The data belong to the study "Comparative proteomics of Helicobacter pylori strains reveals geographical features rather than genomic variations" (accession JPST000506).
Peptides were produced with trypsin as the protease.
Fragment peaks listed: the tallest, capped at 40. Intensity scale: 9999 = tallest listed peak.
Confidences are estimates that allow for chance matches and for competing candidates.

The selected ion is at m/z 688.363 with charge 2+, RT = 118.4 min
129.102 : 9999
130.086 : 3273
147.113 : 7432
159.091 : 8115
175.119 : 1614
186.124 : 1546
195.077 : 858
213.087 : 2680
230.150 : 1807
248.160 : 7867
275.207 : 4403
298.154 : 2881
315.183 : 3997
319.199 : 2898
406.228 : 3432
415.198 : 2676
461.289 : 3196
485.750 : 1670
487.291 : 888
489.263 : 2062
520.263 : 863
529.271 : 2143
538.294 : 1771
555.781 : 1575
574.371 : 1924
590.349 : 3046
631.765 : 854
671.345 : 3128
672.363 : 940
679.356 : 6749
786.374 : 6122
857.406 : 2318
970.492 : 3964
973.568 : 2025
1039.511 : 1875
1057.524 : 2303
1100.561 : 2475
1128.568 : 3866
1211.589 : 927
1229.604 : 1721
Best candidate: K[Carbamidomethyl]DRVDDALSATK
Confidence in the match: weak
Other possibilities: [Carbamidomethyl]-KDRVDDALSATK (very weak); KD[Carbamidomethyl]RVDDALSATK (very weak); KDRVD[Carbamidomethyl]DALSATK (very weak)
Protein match: Chaperonin GroEL (groEL, P42383); Position in protein: 392-403; Protein's organism: Helicobacter pylori; Measured neutral mass: 1374.711 Da
Peak annotations (top candidate): {"y1-H2O": 129.10, "y2": 248.16, "y1": 147.11, "parent-H2O(2+)": 679.36, "b6": 786.37, "b8": 970.49, "b10": 1128.57, "y4": 406.23, "y1-NH3": 130.09, "b5": 671.35, "y6": 590.35, "y3": 319.20, "a10": 1100.56, "b7": 857.41, "b9": 1057.52, "b9(2+)": 529.27, "b9-H2O": 1039.51, "y2-H2O": 230.15, "y10(2+)": 538.29, "b11": 1229.60, "b8(2+)": 485.75, "b10-H2O(2+)": 555.78, "b11-H2O": 1211.59, "b9-H2O(2+)": 520.26}